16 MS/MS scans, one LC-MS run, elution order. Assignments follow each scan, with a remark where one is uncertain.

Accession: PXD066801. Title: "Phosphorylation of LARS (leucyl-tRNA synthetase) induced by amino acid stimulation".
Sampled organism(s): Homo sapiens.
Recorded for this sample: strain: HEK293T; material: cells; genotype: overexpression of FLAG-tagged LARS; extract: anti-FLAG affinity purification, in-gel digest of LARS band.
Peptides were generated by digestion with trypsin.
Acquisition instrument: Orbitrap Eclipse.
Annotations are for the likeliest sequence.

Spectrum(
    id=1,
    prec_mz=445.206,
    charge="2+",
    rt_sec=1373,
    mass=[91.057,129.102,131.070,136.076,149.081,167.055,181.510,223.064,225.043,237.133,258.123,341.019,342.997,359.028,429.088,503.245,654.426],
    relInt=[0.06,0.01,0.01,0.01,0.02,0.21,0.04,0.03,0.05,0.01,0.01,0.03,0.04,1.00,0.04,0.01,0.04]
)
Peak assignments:
  258.123 b2
  503.245 y4
Best hit: WAEEQQV
Assignment confidence: 50%
Not ruled out: anything else, probability 50%

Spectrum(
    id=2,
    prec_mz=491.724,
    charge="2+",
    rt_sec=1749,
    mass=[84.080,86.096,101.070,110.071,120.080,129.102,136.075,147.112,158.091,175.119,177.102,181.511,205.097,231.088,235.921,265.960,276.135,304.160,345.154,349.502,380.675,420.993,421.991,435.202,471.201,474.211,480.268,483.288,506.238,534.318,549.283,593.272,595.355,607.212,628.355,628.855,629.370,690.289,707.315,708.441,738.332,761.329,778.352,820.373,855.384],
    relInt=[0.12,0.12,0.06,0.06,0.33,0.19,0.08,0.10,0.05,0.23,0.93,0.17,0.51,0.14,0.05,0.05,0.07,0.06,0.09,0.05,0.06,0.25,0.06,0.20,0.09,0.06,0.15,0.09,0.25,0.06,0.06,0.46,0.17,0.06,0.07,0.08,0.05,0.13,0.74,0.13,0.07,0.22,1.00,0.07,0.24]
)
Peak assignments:
  120.080 immonium F
  158.091 y1-NH3
  175.119 y1
  177.102 a2
  205.097 b2
  276.135 b3
  304.160 y2
  345.154 y6-H2O++
  380.675 y7-H2O++
  435.202 y3
  506.238 y4
  593.272 y5
  690.289 y6-NH3
  707.315 y6
  761.329 y7-NH3
  778.352 y7
Best hit: GFANSAMER
Assignment confidence: 99%
Not ruled out: -
Stretches of unproven order: G1-F2

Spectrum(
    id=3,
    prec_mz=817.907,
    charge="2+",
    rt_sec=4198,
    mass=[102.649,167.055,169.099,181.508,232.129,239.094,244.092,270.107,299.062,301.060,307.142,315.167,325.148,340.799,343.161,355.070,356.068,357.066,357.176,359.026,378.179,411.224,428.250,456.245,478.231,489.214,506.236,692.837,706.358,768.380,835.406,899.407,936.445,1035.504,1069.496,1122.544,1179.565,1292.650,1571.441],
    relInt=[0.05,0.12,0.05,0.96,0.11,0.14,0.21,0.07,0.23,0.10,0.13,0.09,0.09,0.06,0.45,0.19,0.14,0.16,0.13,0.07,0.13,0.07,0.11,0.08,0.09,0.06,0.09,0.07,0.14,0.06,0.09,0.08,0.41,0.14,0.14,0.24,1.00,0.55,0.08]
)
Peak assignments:
  244.092 N[+0.9840]Q internal
  307.142 y2
  315.167 a3
  325.148 b3-H2O
  343.161 b3
  357.176 N[+0.9840]QI internal
  378.179 y3
  428.250 a4
  456.245 b4
  489.214 y4-NH3
  506.236 y4
  706.358 y6
  768.380 y14++
  835.406 y7
  936.445 y8
  1035.504 y9
  1122.544 y10
  1179.565 y11
  1292.650 y12
Best hit: VN[+0.9840]QIGSVTESIQAC[+57.0215]K
Assignment confidence: 50%
Not ruled out: VN[+0.9840]QIGSVTESLQAC[+57.0215]K, probability 50%

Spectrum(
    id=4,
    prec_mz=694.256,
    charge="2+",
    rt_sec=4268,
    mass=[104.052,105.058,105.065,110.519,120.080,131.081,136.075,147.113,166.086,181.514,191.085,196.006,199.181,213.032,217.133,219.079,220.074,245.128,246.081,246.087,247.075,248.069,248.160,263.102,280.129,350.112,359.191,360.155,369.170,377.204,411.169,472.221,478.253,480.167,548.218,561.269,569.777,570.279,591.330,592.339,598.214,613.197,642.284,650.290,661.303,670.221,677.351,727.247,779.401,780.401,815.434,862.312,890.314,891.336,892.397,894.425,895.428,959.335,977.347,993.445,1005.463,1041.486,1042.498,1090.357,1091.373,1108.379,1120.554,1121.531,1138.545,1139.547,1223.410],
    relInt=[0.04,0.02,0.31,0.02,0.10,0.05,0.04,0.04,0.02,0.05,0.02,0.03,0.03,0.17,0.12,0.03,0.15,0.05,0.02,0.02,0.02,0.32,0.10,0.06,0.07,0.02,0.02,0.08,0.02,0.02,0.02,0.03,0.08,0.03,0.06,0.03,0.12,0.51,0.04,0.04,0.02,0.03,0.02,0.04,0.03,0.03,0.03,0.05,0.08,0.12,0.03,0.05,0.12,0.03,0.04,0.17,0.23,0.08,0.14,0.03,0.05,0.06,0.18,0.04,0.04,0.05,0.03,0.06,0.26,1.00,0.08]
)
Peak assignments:
  104.052 immonium M
  120.080 immonium F
  136.075 immonium Y
  166.086 y1
  263.102 y2-NH3
  280.129 y2
  411.169 y3
  480.167 b5-H2O
  613.197 b6
  670.221 b7
  727.247 b8
  862.312 a9
  890.314 b9
  959.335 b10-H2O
  977.347 b10
  1108.379 b11
Best hit: GGHMDDGGYSMNF
Assignment confidence: 90%
Not ruled out: -
Stretches of unproven order: G1-D6

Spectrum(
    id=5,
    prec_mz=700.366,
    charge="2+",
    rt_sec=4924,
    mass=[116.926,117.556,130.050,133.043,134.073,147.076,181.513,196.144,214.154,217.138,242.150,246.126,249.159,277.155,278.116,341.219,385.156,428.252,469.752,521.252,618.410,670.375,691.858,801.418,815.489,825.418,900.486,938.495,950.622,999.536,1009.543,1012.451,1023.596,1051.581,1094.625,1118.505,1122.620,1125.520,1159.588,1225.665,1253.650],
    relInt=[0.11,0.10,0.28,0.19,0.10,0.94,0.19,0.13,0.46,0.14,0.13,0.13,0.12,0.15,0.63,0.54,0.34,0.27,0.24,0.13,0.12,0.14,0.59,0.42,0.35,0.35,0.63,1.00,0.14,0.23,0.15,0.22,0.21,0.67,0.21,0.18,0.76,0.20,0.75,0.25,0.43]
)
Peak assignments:
  130.050 y1-NH3
  147.076 y1
  278.116 y2
  469.752 b8++
  691.858 p-NH3++
  825.418 b7
  938.495 b8
  1051.581 b9
  1094.625 a10
  1122.620 b10
  1225.665 a11
  1253.650 b11
Best hit: AEEREPLIIAMQ
Assignment confidence: 85%
Not ruled out: anything else, probability 15%
Stretches of unproven order: A1-L7

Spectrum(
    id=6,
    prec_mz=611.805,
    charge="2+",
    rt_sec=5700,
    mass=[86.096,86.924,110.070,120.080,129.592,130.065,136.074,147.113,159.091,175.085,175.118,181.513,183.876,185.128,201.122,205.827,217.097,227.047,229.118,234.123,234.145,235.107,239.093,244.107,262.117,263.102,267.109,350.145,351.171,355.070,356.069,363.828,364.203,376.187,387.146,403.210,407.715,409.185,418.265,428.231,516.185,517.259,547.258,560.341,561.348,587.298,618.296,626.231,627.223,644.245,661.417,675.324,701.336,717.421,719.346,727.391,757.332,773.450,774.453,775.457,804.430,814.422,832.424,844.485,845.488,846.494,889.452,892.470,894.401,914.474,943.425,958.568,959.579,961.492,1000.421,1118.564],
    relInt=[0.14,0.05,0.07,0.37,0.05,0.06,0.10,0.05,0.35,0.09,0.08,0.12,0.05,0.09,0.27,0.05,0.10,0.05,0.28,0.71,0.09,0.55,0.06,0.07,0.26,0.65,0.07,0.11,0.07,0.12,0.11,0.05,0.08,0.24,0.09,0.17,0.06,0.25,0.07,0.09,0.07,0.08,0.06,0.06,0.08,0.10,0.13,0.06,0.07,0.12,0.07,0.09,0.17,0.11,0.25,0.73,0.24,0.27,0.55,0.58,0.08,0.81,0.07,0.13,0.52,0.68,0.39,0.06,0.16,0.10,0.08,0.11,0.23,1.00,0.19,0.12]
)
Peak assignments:
  86.096 immonium L/I
  120.080 immonium F
  175.118 y1
  234.123 a2
  244.107 b2-H2O
  262.117 b2
  364.203 y6++
  403.210 y3
  407.715 y7++
  409.185 b3
  517.259 y4
  727.391 y6
  814.422 y7
  961.492 y8
Best hit: NFFSPLNPMR
Assignment confidence: 99%
Not ruled out: -
Stretches of unproven order: N1-F2, P5-L6, P8-M9

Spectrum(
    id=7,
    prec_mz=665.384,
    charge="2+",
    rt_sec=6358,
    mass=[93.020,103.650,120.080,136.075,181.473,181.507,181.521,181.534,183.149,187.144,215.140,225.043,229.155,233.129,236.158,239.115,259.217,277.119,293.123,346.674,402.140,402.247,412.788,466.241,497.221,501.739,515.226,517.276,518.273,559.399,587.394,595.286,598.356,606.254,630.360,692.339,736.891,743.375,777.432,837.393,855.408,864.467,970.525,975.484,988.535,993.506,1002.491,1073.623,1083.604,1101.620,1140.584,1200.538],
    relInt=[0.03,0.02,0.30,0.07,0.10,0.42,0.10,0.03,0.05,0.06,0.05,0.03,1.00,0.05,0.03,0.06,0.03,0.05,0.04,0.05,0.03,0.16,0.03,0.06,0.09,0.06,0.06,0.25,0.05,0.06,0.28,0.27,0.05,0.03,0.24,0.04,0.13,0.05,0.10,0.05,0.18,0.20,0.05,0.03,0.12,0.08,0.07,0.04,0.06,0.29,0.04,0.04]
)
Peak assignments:
  120.080 immonium F
  229.155 y2
  559.399 a5
  587.394 b5
  743.375 y7
  970.525 b9-H2O
  988.535 b9
  1073.623 a10
  1083.604 b10-H2O
  1101.620 b10
Best hit: KIVFVPGC[+57.0215]SIPL
Assignment confidence: 60%
Not ruled out: anything else, probability 40%

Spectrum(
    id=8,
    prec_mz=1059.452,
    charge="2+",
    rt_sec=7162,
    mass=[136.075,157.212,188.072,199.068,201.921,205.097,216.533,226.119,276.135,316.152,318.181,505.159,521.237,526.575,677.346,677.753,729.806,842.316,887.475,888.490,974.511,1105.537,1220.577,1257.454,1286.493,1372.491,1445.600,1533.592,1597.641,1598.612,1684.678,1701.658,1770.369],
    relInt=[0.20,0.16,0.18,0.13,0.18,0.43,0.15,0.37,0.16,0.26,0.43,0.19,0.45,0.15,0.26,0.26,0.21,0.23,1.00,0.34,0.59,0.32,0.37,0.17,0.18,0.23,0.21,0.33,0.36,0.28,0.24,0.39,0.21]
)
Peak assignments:
  136.075 immonium Y
  205.097 y1
  276.135 b2
  316.152 SEV internal
  318.181 y2
  842.316 b15-H2O++
  1372.491 b12
  1701.658 b15
Best hit: FQDM[+15.9949]MGHGSDYSLSEVLW
Assignment confidence: 45%
Not ruled out: FQDMM[+15.9949]GHGSDYSLSEVLW, probability 45%

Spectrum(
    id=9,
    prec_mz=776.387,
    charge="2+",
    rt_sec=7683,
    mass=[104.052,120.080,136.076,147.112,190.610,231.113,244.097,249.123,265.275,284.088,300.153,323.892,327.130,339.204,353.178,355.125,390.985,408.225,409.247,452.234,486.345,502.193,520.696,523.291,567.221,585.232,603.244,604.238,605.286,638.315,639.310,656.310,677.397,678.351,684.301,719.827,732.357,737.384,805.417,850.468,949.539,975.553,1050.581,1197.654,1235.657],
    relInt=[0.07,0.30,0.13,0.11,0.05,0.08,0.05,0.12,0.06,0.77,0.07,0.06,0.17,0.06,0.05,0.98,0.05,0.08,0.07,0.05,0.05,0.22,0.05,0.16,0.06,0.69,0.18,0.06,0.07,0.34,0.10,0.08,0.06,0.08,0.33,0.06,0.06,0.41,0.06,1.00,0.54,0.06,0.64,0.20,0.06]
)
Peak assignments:
  120.080 immonium F
  136.076 immonium Y
  147.112 y1
  231.113 FT-H2O internal
  249.123 FT internal
  284.088 b3
  327.130 a4
  355.125 b4
  409.247 y3
  502.193 b5
  523.291 y4
  585.232 b6-H2O
  603.244 b6
  638.315 y5
  684.301 b7-H2O
  737.384 y6
  850.468 y7
  949.539 y8
  1050.581 y9
  1197.654 y10
Best hit: EN[-17.0265]GAFTVLVDNYVK
Assignment confidence: 70%
Not ruled out: anything else, probability 30%

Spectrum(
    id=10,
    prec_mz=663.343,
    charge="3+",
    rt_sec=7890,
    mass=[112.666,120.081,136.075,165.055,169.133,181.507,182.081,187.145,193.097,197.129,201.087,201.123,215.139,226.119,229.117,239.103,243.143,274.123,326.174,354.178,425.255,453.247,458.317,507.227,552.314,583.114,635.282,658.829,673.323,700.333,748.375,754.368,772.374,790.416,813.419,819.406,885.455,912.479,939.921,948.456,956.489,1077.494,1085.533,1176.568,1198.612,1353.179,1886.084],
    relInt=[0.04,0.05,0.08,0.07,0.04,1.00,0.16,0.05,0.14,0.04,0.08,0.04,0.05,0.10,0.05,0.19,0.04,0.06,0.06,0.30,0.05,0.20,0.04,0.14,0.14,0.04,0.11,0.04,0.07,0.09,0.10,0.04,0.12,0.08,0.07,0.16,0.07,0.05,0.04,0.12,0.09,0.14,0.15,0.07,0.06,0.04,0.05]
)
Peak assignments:
  136.075 immonium Y
  182.081 y1
  201.087 b2
  239.103 y2
  354.178 PQQ internal
  453.247 PQQV internal
  552.314 PQQVV internal
  754.368 b7-H2O
  772.374 b7
  790.416 y7
  885.455 b8
  956.489 b9
  1085.533 b10
  1198.612 b11
Best hit: EALAQC[+57.0215]VLAEIPQQVVGY
Assignment confidence: 90%
Not ruled out: -
Stretches of unproven order: E1-A2, L3-V7, P12-V16

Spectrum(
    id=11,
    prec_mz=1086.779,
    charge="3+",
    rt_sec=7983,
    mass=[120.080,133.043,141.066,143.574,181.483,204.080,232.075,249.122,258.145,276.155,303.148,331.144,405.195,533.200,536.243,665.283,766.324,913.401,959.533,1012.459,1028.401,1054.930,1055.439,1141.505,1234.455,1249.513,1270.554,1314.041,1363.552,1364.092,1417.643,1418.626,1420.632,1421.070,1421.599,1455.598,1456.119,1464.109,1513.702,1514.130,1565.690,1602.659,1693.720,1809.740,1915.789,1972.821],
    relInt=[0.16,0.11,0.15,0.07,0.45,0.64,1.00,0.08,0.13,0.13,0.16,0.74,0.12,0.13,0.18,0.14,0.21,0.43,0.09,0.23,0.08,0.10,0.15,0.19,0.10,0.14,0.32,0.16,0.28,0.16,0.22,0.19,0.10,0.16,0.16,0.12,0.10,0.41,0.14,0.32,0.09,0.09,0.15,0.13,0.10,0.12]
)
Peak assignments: -
Best hit: no reliable match

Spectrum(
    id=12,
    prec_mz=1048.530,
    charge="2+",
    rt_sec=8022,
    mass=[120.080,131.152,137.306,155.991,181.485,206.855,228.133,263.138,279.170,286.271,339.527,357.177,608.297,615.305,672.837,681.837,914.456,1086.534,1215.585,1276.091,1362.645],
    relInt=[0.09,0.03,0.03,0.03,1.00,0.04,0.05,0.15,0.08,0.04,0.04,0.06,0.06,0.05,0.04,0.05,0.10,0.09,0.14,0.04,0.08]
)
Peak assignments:
  120.080 immonium F
  279.170 y2
  357.177 NLE internal
  608.297 b12++
  615.305 b6
  672.837 b13-H2O++
  681.837 b13++
  914.456 b9
  1086.534 b11
  1215.585 b12
  1362.645 b13
Best hit: SNDGKIEGLTAEFVNLEFL
Assignment confidence: 90%
Not ruled out: -
Stretches of unproven order: S1-I6, E7-L9, T10-A11, V14-E17, F18-L19

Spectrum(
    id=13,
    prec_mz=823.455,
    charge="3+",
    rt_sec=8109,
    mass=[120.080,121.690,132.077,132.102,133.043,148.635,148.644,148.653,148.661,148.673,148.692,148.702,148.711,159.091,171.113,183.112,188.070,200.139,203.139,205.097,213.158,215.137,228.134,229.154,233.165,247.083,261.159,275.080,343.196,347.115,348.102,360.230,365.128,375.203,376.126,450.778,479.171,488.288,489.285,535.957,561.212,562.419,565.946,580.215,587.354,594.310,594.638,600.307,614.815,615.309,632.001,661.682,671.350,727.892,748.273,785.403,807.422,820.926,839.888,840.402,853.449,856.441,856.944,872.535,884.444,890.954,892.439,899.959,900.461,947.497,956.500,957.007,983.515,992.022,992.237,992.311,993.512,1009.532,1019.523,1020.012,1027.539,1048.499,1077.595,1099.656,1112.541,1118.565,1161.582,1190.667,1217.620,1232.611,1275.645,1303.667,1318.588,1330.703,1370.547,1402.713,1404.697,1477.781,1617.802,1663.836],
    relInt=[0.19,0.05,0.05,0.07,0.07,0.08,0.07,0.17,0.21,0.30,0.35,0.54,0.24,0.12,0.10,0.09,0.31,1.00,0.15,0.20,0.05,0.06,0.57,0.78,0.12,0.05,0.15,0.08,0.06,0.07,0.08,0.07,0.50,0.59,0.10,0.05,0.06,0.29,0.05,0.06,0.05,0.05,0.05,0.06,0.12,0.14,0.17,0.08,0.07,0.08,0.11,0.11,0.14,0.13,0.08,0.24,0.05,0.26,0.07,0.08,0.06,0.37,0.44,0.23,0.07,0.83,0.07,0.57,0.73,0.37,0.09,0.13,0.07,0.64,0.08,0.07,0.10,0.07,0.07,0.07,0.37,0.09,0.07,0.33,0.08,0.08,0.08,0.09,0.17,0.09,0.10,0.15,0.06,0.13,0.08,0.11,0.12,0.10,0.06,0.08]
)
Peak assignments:
  132.102 y1
  203.139 y2
  343.196 AASI internal
  614.815 b11++
  671.350 b12++
  727.892 b13++
  785.403 b14++
  820.926 b15++
  856.441 b16++
  856.944 b16++ iso1
  890.954 b17-H2O++
  899.959 b17++
  900.461 b17++ iso1
  947.497 b18-H2O++
  956.500 b18++
  957.007 b18++ iso1
  983.515 b19-NH3++
  992.022 b19++
  1027.539 b20++
Best hit: VDLHLLNHDGNIIDAASIAAIVAL
Assignment confidence: 99%
Not ruled out: -
Stretches of unproven order: V1-N11, I21-V22

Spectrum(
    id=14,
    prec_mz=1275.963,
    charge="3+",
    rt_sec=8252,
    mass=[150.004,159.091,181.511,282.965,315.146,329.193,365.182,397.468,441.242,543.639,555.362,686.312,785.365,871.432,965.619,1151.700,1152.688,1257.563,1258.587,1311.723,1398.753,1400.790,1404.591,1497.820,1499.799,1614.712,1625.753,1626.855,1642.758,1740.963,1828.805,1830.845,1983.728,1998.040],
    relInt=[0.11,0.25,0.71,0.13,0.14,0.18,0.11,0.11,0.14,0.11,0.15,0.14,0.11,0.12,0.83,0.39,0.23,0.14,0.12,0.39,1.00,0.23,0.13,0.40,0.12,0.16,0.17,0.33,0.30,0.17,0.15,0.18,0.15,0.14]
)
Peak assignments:
  159.091 immonium W
  315.146 WQ internal
  329.193 y3
  555.362 y5
  686.312 b12++
  965.619 y9
  1151.700 y10
  1257.563 b22++
  1311.723 y11
  1398.753 y12
  1497.820 y13
  1625.753 b15-NH3
  1626.855 y14
  1642.758 b15
  1828.805 b16
Best hit: YNITHPMVNDADASLWQELEVSC[+57.0215]WPTLVILGPR via the M+1 peak
Assignment confidence: 80%
Not ruled out: YNITHPMVNDADASLWQ[+0.9840]ELEVSC[+57.0215]WPTLVILGPR, probability 5%; anything else, probability 15%

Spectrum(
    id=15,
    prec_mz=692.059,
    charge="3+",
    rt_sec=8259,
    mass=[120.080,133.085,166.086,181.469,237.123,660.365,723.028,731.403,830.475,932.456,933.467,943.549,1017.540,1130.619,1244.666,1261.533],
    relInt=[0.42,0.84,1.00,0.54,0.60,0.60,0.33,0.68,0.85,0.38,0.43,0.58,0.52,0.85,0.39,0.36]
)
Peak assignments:
  830.475 y7
  943.549 y8
  1017.540 b9
  1130.619 b10
Best hit: HQSHLQAKSLLPEKTVTR via the M+1 peak
Assignment confidence: 45%
Not ruled out: anything else, probability 55%

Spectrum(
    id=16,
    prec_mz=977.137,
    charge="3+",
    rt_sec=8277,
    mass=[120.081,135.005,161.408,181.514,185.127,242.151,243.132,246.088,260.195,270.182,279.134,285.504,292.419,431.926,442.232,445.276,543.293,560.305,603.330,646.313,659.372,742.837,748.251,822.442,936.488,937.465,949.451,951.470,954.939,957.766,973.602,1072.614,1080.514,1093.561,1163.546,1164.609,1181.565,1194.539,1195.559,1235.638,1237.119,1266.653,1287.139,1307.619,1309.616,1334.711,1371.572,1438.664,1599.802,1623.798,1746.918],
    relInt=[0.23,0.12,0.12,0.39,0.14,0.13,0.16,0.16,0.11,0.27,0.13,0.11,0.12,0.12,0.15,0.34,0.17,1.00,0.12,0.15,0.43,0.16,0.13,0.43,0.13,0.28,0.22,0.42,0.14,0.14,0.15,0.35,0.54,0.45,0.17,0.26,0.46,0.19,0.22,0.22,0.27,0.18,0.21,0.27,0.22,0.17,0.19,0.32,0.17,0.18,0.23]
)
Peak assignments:
  185.127 LA internal
  242.151 QL internal
  243.132 LE internal
  246.088 MN internal
  260.195 y2
  270.182 b3
  442.232 ALEQ internal
  445.276 y4
  560.305 y5
  646.313 y11-H2O++
  659.372 y6
  822.442 y7
  949.451 b9
  951.470 y8
  1080.514 y9
  1163.546 y10-H2O
  1181.565 y10
  1194.539 b11
  1307.619 b12
  1309.616 y11
  1438.664 y12
Best hit: GVLAC[+57.0215]LDGYMNIALEQTEEYVN[+0.9840]GQLK
Assignment confidence: 99%
Not ruled out: -
Stretches of unproven order: G1-L3, A4-Y9, M10-N11, A13-L14, G23-Q24, L25-K26